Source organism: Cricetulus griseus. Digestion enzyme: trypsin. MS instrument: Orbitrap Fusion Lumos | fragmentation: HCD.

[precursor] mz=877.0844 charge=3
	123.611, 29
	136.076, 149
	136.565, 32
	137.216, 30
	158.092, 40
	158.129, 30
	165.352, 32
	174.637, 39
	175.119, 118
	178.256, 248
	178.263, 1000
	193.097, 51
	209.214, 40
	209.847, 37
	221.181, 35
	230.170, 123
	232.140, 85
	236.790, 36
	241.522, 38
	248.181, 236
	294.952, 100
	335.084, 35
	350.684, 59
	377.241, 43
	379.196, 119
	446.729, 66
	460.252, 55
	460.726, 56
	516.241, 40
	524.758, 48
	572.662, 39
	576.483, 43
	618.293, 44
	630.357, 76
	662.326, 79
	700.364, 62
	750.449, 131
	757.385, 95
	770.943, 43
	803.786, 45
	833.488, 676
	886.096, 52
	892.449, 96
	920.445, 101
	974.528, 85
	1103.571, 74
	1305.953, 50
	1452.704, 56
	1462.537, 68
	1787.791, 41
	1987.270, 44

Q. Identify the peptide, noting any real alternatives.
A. [TMT6plex]-FHGEGYQEGYEEGSSLGIVEGR, firm

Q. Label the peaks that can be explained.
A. 136.076 -> immonium Y, 158.092 -> y1-NH3+, 175.119 -> y1+, 230.170 -> whole tag, 232.140 -> y2+, 350.684 -> b4++, 377.241 -> b1+, 379.196 -> b5++, 460.252 -> y4+, 460.726 -> b6++, 516.241 -> b7-NH3++, 524.758 -> b7++, 630.357 -> y6+, 700.364 -> b4+, 757.385 -> b5+, 892.449 -> a6+, 920.445 -> b6+, 974.528 -> y10+, 1103.571 -> y11+, 1452.704 -> y14+

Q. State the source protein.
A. Protein LTO1 homolog isoform X1 (Lto1, A0A9J7FRP1), residues 32 to 53; number of other genes with the same peptide: 1.

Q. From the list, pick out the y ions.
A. y1, y2, y4, y6, y10, y11 and y14.

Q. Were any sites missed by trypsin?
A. No.